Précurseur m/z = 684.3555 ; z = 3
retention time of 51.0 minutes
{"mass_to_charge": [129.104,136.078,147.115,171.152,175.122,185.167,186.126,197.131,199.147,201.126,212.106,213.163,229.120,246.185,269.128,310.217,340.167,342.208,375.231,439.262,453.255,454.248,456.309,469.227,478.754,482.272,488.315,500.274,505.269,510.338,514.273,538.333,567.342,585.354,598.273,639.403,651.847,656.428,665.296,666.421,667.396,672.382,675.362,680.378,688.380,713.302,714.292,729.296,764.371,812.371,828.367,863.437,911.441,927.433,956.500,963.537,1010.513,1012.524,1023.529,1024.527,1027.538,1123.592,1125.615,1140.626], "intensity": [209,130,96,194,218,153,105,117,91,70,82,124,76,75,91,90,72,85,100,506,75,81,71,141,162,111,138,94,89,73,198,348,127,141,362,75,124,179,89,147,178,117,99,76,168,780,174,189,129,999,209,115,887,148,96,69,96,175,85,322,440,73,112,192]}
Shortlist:
1) GKIEM[Oxidation]LPNGAIVVDEYMR: 0.99
Elemental formula: C89H147N23O28S2; Calculated mass: 2050.0227 Da; Bonds covered: 10 of 17; Protein: NADH oxidase (CKN69_08080, A0A7Z8G4T1); Species: Carnobacterium divergens; Measured neutral mass: 2050.045 Da; Order taken from the database: G1-K2, I3-L6, P7-G9, Y16-M17
Assignments:
y1 175.122
y3 469.227
y4 598.273
y5 713.302
y6 812.371
y7 911.441
y8 1024.527
b2 186.126
b6 688.380
b9 956.500
b9²⁺ 478.754
b10 1027.538
b10²⁺ 514.273
b11 1140.626
b10-CH4SO 963.537
b10-NH3 1010.513
b10-H2O²⁺ 505.269
b11-NH3 1123.592
int. VV-CO 171.152
int. IV-CO 185.167
int. VV 199.147
int. PN 212.106
int. IV 213.163
int. PNG 269.128
int. PNGA 340.167
int. PNGAI 453.255
immonium Y 136.078

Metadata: Experimental condition: material: bacterial cells; medium: meat simulation medium; time: exponential growth phase. Enzymatic digestion was performed using trypsin. Fragmentation was carried out by HCD, with Q Exactive HF-X as the instrument.